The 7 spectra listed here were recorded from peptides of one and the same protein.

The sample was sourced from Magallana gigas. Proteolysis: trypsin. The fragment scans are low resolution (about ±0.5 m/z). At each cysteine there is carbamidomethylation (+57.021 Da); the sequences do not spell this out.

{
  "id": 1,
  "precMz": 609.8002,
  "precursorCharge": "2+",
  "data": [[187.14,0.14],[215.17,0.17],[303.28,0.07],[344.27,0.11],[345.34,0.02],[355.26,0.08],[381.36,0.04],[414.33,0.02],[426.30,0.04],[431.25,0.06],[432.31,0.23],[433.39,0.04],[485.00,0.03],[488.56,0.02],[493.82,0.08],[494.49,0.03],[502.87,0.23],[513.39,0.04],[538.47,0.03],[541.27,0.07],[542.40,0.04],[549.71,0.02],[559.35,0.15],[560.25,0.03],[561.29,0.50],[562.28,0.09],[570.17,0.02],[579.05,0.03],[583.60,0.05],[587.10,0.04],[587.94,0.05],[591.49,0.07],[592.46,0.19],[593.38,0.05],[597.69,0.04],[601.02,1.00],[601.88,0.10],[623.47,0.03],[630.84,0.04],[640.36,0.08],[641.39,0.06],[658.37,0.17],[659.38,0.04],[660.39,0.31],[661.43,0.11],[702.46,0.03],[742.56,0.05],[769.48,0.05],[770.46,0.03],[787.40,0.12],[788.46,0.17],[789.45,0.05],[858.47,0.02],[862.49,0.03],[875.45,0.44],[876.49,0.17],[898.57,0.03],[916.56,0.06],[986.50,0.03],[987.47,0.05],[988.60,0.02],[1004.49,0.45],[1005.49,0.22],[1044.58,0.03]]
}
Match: TLESQVEEQR
Estimated confidence: 99%
Lower-ranked matches: none
Assigned peaks: 303.28 (y2); 432.31 (y3); 561.29 (y4); 660.39 (y5); 788.46 (y6); 875.45 (y7); 1004.49 (y8); 502.87 (y8^2); 215.17 (b2); 344.27 (b3); 431.25 (b4); 559.35 (b5); 658.37 (b6); 787.40 (b7); 916.56 (b8); 1044.58 (b9); 858.47 (y7-17); 986.50 (y8-18); 987.47 (y8-17); 493.82 (y8-18^2); 541.27 (b5-18); 640.36 (b6-18); 769.48 (b7-18); 187.14 (a2); 601.02 (p-18^2); 433.39 (y3 M+1); 560.25 (b5 M+1); 562.28 (y4 M+1); 659.38 (b6 M+1); 661.43 (y5 M+1); 789.45 (y6 M+1); 876.49 (y7 M+1); 988.60 (y8-17 M+1); 1005.49 (y8 M+1)

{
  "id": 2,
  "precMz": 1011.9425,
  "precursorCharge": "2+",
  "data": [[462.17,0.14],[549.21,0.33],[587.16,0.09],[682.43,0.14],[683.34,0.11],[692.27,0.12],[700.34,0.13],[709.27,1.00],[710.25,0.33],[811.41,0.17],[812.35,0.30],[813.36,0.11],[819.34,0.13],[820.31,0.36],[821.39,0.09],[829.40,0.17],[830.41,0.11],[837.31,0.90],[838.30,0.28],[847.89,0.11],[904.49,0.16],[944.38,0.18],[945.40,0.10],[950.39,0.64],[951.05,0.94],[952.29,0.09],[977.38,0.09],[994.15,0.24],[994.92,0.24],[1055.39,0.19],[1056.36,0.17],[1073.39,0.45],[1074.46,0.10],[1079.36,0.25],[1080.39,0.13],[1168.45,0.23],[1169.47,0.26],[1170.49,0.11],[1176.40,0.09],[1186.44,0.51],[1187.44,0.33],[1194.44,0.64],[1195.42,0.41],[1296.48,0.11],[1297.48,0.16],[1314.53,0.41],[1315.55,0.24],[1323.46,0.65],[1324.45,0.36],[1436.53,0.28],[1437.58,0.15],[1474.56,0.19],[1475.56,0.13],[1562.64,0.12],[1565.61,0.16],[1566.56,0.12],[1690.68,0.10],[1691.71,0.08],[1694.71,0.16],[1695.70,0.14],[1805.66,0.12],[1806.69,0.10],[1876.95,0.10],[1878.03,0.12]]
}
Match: NTIEELEDELQCSEDAK
Estimated confidence: 99%
Lower-ranked matches: none
Assigned peaks: 462.17 (y4); 549.21 (y5); 709.27 (y6); 837.31 (y7); 950.39 (y8); 1079.36 (y9); 1194.44 (y10); 1323.46 (y11); 1436.53 (y12); 1565.61 (y13); 1694.71 (y14); 847.89 (y14^2); 904.49 (y15^2); 587.16 (b5); 700.34 (b6); 829.40 (b7); 944.38 (b8); 1073.39 (b9); 1186.44 (b10); 1314.53 (b11); 1474.56 (b12); 1690.68 (b14); 1805.66 (b15); 692.27 (y6-17); 819.34 (y7-18); 1176.40 (y10-18); 811.41 (b7-18); 812.35 (b7-17); 1055.39 (b9-18); 1168.45 (b10-18); 1169.47 (b10-17); 1296.48 (b11-18); 1297.48 (b11-17); 710.25 (y6 M+1); 813.36 (b7-17 M+1); 830.41 (b7 M+1); 838.30 (y7 M+1); 945.40 (b8 M+1); 1074.46 (b9 M+1); 1080.39 (y9 M+1); 1170.49 (b10-17 M+1); 1187.44 (b10 M+1); 1195.42 (y10 M+1); 1315.55 (b11 M+1); 1324.45 (y11 M+1); 1437.58 (y12 M+1); 1475.56 (b12 M+1); 1566.56 (y13 M+1); 1691.71 (b14 M+1); 1695.70 (y14 M+1); 1806.69 (b15 M+1)

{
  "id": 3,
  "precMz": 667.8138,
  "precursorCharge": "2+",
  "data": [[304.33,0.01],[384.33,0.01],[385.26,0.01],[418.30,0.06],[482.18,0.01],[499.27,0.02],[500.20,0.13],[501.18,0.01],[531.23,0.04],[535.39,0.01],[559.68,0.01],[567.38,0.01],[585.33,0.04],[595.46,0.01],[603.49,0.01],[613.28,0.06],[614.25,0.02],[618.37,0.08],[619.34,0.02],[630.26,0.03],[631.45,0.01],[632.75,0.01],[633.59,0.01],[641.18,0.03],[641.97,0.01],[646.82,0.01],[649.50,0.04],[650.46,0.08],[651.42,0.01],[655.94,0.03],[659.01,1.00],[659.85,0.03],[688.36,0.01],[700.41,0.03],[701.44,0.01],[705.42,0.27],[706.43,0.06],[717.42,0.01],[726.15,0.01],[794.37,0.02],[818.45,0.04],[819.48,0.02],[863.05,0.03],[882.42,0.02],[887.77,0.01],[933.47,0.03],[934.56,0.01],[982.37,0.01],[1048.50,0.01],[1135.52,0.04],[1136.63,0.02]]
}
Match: QASDDISSLNER
Estimated confidence: 99%
Lower-ranked matches: none
Assigned peaks: 418.30 (y3); 531.23 (y4); 618.37 (y5); 705.42 (y6); 818.45 (y7); 933.47 (y8); 1135.52 (y10); 630.26 (b6); 500.20 (b5-17); 613.28 (b6-17); 700.41 (b7-17); 659.01 (p-18^2); 501.18 (b5-17 M+1); 614.25 (b6-17 M+1); 619.34 (y5 M+1); 631.45 (b6 M+1); 701.44 (b7-17 M+1); 706.43 (y6 M+1); 819.48 (y7 M+1); 934.56 (y8 M+1); 1136.63 (y10 M+1)

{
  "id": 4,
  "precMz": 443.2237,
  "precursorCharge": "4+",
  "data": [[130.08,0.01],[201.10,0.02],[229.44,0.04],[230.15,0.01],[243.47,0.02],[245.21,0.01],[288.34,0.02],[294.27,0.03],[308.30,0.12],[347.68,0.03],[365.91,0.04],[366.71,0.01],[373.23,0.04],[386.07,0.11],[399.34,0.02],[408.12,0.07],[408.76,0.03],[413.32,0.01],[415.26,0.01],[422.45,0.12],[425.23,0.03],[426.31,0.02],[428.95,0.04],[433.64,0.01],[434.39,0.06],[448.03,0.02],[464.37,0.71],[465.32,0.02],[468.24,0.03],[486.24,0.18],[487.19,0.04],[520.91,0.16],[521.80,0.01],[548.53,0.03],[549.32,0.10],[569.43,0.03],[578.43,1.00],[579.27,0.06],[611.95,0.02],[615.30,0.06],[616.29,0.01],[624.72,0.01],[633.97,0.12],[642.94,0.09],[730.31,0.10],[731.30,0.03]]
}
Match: KDELEDILHEMEIR
Estimated confidence: 99%
Lower-ranked matches: none
Assigned peaks: 464.37 (y7^2); 520.91 (y8^2); 578.43 (y9^2); 386.07 (y9^3); 642.94 (y10^2); 373.23 (b3); 486.24 (b4); 615.30 (b5); 308.30 (b5^2); 730.31 (b6); 422.45 (b7^2); 569.43 (y9-18^2); 633.97 (y10-18^2); 468.24 (b4-18); 487.19 (b4 M+1); 616.29 (b5 M+1); 731.30 (b6 M+1)

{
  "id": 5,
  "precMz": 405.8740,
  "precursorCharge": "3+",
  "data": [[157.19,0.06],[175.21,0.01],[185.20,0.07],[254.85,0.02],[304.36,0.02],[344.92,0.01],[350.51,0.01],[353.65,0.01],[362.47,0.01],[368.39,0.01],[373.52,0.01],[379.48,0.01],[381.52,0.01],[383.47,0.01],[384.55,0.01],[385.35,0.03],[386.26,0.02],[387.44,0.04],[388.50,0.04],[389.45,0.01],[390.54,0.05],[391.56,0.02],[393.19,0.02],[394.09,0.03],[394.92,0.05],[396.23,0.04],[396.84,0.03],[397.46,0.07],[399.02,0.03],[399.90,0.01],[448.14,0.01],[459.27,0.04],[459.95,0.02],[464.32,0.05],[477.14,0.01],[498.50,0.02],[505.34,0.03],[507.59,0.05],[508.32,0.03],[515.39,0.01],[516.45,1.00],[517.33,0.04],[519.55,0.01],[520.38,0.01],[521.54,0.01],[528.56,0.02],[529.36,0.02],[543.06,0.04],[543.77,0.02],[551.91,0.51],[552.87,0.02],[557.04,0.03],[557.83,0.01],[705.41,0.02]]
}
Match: LANERDNVER
Estimated confidence: 99%
Lower-ranked matches: none
Assigned peaks: 304.36 (y2); 394.92 (y6^2); 459.27 (y7^2); 516.45 (y8^2); 551.91 (y9^2); 185.20 (b2); 385.35 (y3-18)

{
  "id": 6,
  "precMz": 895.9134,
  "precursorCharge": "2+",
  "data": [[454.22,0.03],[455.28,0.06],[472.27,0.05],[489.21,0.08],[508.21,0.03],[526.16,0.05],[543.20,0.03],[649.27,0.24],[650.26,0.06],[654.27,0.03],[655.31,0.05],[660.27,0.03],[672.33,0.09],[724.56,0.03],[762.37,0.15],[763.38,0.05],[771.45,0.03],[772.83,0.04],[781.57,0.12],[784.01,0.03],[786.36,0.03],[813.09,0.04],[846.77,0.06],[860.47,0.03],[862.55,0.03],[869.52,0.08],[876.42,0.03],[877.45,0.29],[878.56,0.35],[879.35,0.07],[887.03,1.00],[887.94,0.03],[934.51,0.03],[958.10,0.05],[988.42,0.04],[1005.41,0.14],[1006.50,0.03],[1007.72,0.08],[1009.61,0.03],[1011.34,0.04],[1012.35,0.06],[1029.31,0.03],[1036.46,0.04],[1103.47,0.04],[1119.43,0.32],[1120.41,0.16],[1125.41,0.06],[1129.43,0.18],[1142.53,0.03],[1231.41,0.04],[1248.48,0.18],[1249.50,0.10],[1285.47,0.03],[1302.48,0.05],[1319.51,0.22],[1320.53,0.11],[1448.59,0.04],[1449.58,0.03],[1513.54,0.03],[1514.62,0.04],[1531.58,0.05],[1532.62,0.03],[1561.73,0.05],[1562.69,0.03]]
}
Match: QTLEAENQDLCNDLK
Estimated confidence: 99%
Lower-ranked matches: none
Assigned peaks: 489.21 (y4); 649.27 (y5); 762.37 (y6); 877.45 (y7); 1005.41 (y8); 1119.43 (y9); 1248.48 (y10); 1319.51 (y11); 660.27 (y11^2); 1448.59 (y12); 1561.73 (y13); 781.57 (y13^2); 543.20 (b5); 672.33 (b6); 786.36 (b7); 1029.31 (b9); 1142.53 (b10); 1531.58 (b13); 988.42 (y8-17); 1231.41 (y10-17); 454.22 (b4-18); 455.28 (b4-17); 526.16 (b5-17); 654.27 (b6-18); 655.31 (b6-17); 1011.34 (b9-18); 1012.35 (b9-17); 1125.41 (b10-17); 1285.47 (b11-17); 1513.54 (b13-18); 1514.62 (b13-17); 887.03 (p-18^2); 650.26 (y5 M+1); 763.38 (y6 M+1); 1006.50 (y8 M+1); 1120.41 (y9 M+1); 1249.50 (y10 M+1); 1320.53 (y11 M+1); 1449.58 (y12 M+1); 1532.62 (b13 M+1); 1562.69 (y13 M+1)

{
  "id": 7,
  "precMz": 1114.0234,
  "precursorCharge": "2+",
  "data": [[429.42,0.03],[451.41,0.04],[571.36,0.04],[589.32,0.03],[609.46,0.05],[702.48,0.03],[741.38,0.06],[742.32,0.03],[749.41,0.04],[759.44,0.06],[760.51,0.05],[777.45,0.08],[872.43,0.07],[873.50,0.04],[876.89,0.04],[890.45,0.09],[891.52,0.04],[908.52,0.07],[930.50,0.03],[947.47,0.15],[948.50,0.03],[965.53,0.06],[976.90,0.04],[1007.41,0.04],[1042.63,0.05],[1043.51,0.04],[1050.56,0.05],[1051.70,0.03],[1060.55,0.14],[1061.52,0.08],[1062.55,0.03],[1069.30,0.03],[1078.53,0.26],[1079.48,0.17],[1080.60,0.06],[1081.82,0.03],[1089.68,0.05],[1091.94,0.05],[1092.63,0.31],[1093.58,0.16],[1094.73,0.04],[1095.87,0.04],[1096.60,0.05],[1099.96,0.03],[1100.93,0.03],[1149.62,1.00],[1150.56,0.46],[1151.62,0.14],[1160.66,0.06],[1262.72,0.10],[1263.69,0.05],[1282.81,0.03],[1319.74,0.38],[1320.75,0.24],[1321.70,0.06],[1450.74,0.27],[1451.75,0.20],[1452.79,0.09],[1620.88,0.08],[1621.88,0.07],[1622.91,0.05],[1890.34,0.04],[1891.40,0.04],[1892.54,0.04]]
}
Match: STSEAMGIMGIGPEEQSAIYR
Estimated confidence: 99%
Lower-ranked matches: none
Assigned peaks: 451.41 (y3); 609.46 (y5); 1092.63 (y9); 1149.62 (y10); 1262.72 (y11); 1319.74 (y12); 1450.74 (y13); 1620.88 (y15); 777.45 (b8); 908.52 (b9); 965.53 (b10); 1078.53 (b11); 589.32 (b6-18); 759.44 (b8-18); 890.45 (b9-18); 947.47 (b10-18); 1060.55 (b11-18); 749.41 (a8); 1050.56 (a11); 891.52 (b9-18 M+1); 948.50 (b10-18 M+1); 1061.52 (b11-18 M+1); 1079.48 (b11 M+1); 1093.58 (y9 M+1); 1150.56 (y10 M+1); 1263.69 (y11 M+1); 1320.75 (y12 M+1); 1451.75 (y13 M+1); 1621.88 (y15 M+1)

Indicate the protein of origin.
Myosin heavy chain, non-muscle (CGI_10008717, K1QXX7).